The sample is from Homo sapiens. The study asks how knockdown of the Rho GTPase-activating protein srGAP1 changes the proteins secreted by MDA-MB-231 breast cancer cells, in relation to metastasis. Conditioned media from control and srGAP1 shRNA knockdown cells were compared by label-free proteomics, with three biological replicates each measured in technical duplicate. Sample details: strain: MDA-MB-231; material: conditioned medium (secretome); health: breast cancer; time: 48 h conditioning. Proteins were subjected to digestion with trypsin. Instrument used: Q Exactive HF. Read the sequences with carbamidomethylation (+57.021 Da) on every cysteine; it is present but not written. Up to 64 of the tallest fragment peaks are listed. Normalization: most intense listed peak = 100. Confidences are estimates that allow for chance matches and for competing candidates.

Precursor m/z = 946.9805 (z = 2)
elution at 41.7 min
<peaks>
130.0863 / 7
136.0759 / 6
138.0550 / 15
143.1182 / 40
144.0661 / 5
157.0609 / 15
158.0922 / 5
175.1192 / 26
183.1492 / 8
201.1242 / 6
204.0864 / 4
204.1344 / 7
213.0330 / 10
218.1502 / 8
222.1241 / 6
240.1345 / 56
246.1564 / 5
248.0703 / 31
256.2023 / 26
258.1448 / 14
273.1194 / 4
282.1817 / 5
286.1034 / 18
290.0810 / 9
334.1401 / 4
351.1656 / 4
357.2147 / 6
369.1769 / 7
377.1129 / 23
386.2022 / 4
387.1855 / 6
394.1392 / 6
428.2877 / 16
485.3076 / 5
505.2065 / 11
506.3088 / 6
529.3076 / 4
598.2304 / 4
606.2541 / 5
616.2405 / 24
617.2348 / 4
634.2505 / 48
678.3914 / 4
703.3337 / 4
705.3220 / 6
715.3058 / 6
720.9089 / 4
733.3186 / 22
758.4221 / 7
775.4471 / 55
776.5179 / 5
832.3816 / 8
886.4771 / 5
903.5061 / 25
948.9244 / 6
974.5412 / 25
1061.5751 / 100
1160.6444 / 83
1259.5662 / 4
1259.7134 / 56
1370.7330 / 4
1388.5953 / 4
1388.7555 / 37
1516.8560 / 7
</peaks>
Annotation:
- y1 +R, 175.1192
- y2 +A, 246.1564
- y4 +FL, 506.3088
- y6 +AT, 678.3914
- y7 +P, 775.4471
- y8 +Q, 903.5061
- y9 +A, 974.5412
- y10 +S, 1061.5751
- y11 +V, 1160.6444
- y12 +V, 1259.7134
- y13 +E, 1388.7555
- y14 +K, 1516.8560
- b2 +SC, 248.0703
- b3 +E, 377.1129
- b4 +K, 505.2065
- b5 +E, 634.2505
- b6 +V, 733.3186
- b7 +V, 832.3816
- y1-NH3, 158.0922
- y7-NH3, 758.4221
- y8-NH3, 886.4771
- y13-H2O, 1370.7330
- b5-H2O, 616.2405
- b6-H2O, 715.3058
- a5, 606.2541
- a6, 705.3220
- int EK-H2O, 240.1345
- int EK, 258.1448
- int CE, 290.0810
- int KEV, 357.2147
- int EKE-H2O, 369.1769
- int VSAQ, 386.2022
- int EKE, 387.1855
Proposed peptide: SCEKEVVSAQPATFLAR (confidence 99%)
Modified residues: only the fixed ones; Monoisotopic mass: 1891.9462 Da; Error: +0.1 ppm; Matched intensity: 73%; Bond coverage: 13 of 16; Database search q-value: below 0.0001; Taxon: Homo sapiens